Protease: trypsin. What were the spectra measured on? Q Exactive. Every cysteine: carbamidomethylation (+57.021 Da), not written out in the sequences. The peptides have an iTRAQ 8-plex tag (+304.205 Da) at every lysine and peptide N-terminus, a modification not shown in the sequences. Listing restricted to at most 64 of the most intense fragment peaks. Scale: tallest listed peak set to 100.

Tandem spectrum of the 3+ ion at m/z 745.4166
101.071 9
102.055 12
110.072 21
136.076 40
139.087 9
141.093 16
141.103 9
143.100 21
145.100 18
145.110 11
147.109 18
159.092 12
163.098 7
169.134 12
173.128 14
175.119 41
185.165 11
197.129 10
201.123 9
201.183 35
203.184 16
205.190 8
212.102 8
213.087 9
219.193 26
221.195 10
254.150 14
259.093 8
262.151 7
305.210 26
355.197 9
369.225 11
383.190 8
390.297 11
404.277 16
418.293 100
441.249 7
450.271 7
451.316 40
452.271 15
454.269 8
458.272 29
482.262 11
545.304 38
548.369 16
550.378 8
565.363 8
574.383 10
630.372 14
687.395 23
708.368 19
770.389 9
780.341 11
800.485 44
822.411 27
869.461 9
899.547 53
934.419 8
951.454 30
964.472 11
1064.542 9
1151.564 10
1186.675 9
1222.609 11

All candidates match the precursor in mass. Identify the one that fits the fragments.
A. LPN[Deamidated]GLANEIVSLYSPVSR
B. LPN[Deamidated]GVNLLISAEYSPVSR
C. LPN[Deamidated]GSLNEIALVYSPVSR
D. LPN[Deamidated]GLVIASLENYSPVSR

D, LPN[Deamidated]GLVIASLENYSPVSR. The counts of b and y ions that match are 9 for A, 8 for B, 8 for C and 15 for D.

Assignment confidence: confident, 98%
Ion assignments:
- 102.055: immonium E
- 136.076: immonium Y
- 169.134: internal PV-CO
- 173.128: internal SL-CO
- 175.119: y1+
- 197.129: internal PV
- 201.123: internal SL
- 213.087: internal PN[Deamidated]
- 262.151: y2+
- 383.190: internal PN[Deamidated]GL
- 390.297: a1+
- 418.293: b1+
- 441.249: y4-NH3+
- 458.272: y4+
- 482.262: internal PN[Deamidated]GLV
- 545.304: y5+
- 630.372: b3+
- 687.395: b4+
- 708.368: y6+
- 800.485: b5+
- 822.411: y7+
- 899.547: b6+
- 934.419: y8-NH3+
- 951.454: y8+
- 1064.542: y9+
- 1151.564: y10+
- 1222.609: y11+